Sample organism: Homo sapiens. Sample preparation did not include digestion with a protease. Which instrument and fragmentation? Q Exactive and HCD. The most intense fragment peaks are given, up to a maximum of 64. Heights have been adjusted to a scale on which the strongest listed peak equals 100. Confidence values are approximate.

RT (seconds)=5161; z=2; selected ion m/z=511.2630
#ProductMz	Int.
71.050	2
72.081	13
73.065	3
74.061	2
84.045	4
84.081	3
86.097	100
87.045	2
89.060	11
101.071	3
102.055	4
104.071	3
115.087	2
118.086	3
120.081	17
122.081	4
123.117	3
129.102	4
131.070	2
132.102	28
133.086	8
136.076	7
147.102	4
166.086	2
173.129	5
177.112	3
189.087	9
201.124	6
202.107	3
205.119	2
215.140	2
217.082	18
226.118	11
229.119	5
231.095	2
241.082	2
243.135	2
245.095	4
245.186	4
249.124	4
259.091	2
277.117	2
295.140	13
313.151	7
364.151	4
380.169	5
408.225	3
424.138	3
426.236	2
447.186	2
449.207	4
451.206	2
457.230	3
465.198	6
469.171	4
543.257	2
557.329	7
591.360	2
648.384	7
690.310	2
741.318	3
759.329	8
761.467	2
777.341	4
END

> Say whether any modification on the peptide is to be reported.
Modifications to report: none.

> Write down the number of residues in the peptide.
9 residues long.

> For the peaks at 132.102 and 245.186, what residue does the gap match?
The residue matching the gap of 113.084 is leucine or isoleucine (L/I), residue mass 113.084.

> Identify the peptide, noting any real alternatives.
SEFTPQSIL (prob. 0.99)

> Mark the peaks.
132.102: y1
245.186: y2
557.329: y5
217.082: b2
364.151: b3
465.198: b4
690.310: b6
777.341: b7
447.186: b4-H2O
759.329: b7-H2O
189.087: a2
173.129: int. SI-CO
201.124: int. SI
226.118: int. PQ
249.124: int. FT
277.117: int. EF
295.140: int. PQS-H2O
313.151: int. PQS
426.236: int. PQSI
74.061: imm T
84.045: imm E-H2O
86.097: imm L/I
101.071: imm Q
102.055: imm E
120.081: imm F